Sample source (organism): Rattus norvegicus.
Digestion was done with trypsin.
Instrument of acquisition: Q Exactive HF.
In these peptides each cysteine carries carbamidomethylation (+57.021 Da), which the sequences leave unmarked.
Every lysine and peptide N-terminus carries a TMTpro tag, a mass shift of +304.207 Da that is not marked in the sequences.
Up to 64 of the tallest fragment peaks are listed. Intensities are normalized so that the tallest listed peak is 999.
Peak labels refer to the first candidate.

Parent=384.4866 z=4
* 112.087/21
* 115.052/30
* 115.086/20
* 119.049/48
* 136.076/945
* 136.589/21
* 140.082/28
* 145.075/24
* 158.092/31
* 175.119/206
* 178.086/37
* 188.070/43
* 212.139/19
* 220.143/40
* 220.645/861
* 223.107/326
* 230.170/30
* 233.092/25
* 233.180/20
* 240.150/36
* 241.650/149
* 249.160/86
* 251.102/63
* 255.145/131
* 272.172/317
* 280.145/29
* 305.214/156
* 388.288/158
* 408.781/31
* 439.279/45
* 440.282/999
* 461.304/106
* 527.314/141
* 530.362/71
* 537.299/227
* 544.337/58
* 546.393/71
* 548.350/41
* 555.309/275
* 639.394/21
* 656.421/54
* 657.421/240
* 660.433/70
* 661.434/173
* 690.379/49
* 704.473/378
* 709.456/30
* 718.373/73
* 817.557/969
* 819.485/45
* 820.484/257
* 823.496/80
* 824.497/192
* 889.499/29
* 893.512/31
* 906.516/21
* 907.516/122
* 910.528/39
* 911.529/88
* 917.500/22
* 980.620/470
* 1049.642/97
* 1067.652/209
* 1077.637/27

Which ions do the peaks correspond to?
175.119 → y1 +R
272.172 → y2 +P
136.589 → y2^2
704.473 → y3 +K
817.557 → y4 +L
980.620 → y5 +Y
1067.652 → y6 +S
555.309 → b2 +YS
718.373 → b3 +Y
158.092 → y1-17
255.145 → y2-17
1049.642 → y6-18
537.299 → b2-18
440.282 → a1
527.314 → a2
690.379 → a3
223.107 → internal SY-28
233.092 → internal SY-18
251.102 → internal SY
530.362 → internal KP
546.393 → internal LK
709.456 → internal YLK
112.087 → Imm-R-17
136.076 → Imm-Y
305.214 → cleaved tag

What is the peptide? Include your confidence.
{"YSYLKPR": 0.99}

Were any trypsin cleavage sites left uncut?
No missed cleavages.

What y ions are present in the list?
y1, y2, y3, y4, y5 and y6.

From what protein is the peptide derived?
ATP synthase F(0) complex subunit e, mitochondrial (Atp5me, P29419), residues 30 to 36 (other genes whose proteins hold it: 1).

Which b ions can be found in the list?
b2 and b3.